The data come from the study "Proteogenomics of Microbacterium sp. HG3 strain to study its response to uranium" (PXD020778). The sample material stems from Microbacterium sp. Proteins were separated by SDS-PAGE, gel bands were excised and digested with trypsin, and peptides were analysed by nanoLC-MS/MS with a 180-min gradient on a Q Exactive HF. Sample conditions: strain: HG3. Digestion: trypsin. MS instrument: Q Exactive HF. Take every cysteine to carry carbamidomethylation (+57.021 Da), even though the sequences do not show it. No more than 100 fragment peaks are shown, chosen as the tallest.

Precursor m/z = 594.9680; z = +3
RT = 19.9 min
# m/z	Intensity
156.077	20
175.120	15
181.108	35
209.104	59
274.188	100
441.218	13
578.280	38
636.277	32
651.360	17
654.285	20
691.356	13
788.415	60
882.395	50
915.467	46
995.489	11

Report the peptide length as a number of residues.
The peptide is 16 residues long.

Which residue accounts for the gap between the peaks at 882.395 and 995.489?
The two peaks differ by 113.094; this matches leucine or isoleucine (L/I), residue mass 113.084.

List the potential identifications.
HAGETGTIDLPLHERH [high]

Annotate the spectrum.
788.415 y6, 209.104 b2, 882.395 b9, 578.280 y4, 181.108 a2, 636.277 b7-H2O, 654.285 b7, 156.077 y1, 441.218 y3, 995.489 b10

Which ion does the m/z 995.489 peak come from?
The signal at m/z 995.489 is annotated b10: the first 10 residues (HAGETGTIDL), charge 1+.

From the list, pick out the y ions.
y1, y3, y4 and y6.

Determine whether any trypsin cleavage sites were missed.
Cleavage did not occur after R15; the total is 1.